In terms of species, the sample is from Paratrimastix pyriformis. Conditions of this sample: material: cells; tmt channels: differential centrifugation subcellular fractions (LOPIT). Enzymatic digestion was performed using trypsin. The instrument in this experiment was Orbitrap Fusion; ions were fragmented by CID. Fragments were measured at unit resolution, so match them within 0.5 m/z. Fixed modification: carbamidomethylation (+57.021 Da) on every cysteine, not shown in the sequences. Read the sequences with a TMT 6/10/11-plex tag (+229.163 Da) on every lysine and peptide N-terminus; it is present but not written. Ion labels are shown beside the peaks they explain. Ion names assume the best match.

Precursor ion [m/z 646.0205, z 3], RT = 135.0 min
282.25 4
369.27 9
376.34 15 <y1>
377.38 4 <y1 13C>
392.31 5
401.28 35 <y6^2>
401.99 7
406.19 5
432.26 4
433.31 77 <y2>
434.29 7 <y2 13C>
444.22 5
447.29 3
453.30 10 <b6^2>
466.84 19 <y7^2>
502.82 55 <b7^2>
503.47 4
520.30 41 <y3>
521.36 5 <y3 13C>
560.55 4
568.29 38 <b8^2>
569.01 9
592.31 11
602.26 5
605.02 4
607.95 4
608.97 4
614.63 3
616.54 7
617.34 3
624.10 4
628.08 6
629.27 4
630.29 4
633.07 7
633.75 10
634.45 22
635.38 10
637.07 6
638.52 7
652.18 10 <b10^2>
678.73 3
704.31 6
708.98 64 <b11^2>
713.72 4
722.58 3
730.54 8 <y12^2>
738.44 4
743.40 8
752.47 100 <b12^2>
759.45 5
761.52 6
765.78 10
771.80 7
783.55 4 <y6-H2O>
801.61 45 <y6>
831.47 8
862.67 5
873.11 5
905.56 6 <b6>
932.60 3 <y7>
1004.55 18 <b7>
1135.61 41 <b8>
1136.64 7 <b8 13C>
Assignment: CSPMSLVMPALSGK (very strong)
Mods: only the fixed ones
Mass error: -0.0 ppm
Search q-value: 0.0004
Residues the ladder does not order: C1-S2, P3-L6, P9-A10